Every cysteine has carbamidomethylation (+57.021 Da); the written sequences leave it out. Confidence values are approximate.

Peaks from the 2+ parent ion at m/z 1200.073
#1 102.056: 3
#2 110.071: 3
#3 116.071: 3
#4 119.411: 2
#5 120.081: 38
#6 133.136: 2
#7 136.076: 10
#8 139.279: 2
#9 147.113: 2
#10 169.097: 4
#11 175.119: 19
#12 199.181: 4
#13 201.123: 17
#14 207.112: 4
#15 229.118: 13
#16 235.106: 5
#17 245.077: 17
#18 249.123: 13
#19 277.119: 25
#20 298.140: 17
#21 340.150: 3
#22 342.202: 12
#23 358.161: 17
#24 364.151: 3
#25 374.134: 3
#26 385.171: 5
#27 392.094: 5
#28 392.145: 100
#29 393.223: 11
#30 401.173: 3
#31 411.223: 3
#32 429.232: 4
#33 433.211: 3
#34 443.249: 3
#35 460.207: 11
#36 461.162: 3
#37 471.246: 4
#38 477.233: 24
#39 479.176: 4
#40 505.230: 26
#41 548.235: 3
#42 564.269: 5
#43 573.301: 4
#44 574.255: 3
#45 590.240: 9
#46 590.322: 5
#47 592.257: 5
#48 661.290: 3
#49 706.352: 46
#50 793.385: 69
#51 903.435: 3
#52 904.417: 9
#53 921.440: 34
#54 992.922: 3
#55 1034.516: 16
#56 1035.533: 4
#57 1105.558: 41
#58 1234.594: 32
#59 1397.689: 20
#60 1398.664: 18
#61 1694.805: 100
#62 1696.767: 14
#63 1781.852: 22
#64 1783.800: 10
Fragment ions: y1 +R 175.119; y3 +AF 393.223; y6 +PSE 706.352; y7 +S 793.385; y8 +Q 921.440; y9 +L 1034.516; y10 +A 1105.558; y11 +E 1234.594; y12 +Y 1397.689; y15 +PAE 1694.805; y16 +S 1781.852; b2 +FE 277.119; b3 +D 392.145; b4 +L 505.230; y8-H2O 903.435; y8-NH3 904.417; b3-H2O 374.134; a2 249.123; a3 364.151; a4 477.233; internal PA 169.097; internal LS 201.123; internal DL 229.118; internal ED 245.077; internal PAE 298.140; internal EDL-H2O 340.150; internal DLL 342.202; internal EDL 358.161; internal SPAE 385.171; internal DLLS 429.232; internal EDLL 471.246; Imm-E 102.056; Imm-F 120.081; Imm-Y 136.076
Peptide call: FEDLLSPAEYEALQSPSEAFR
Est. probability: 0.99
Molecular formula: C108H159N25O37
Explained intensity: 84%
Backbone bonds with an ion: 14 of 20
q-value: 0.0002
Protein: DNA-directed RNA polymerase I subunit RPA49 (POLR1E, Q9GZS1)
Taxon: Homo sapiens
Order not fixed by the main ion series: F1-E2, P7-E9, P16-E18, A19-F20

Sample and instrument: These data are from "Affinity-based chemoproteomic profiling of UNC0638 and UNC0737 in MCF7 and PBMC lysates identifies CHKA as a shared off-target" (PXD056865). This sample is of Homo sapiens origin. Recorded for this sample: strain: MCF7; material: whole cell lysate; extract: affinity pull-down on immobilised UNC0965 (biotinylated UNC0638). The digesting enzyme was trypsin. These spectra were measured on Q Exactive. Where isotope peaks gave a fragment's charge, it was converted to its singly charged m/z.